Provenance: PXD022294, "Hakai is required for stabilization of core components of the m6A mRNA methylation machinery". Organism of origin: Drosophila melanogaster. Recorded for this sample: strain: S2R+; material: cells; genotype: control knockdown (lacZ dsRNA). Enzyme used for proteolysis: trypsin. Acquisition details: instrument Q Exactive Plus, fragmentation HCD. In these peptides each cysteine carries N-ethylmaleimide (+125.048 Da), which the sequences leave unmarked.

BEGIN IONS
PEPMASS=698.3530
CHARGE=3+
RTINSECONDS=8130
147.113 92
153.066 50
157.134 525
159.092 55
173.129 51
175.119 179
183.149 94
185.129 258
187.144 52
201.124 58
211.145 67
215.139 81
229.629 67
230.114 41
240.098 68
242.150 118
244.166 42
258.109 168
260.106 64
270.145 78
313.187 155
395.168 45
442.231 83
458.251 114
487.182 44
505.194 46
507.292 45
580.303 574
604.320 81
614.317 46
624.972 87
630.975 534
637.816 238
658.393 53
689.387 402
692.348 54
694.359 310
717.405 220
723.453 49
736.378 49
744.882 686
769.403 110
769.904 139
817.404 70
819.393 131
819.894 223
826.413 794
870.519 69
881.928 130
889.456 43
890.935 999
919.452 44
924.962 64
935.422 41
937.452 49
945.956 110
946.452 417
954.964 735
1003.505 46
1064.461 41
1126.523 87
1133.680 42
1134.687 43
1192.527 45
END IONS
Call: ALQEYTLDNRGDIGAW(+15.99)VR
Probability: 70%
Precursor neutral mass: 2092.037 Da
Assigned peaks: 890.94 = y15++, 826.41 = y14++, 954.96 = y16++, 744.88 = y13++, 580.30 = y10++, 157.13 = a2+, 946.45 = y16-NH3++, 694.36 = y12++, 185.13 = b2+, 637.82 = y11++, 717.41 = y6+, 175.12 = y1+, 258.11 = QE internal, 313.19 = b3+, 881.93 = y15-H2O++, 242.15 = LQ internal, 458.25 = y3-H2O+, 945.96 = y16-H2O++, 442.23 = b4+, 604.32 = y5+, 215.14 = TL internal, 817.40 = y14-H2O++, 240.10 = QE-H2O internal, 159.09 = imm. W, 692.35 = prec-H2O+++, 187.14 = TL-CO internal, 889.46 = y8+, 230.11 = QE-CO internal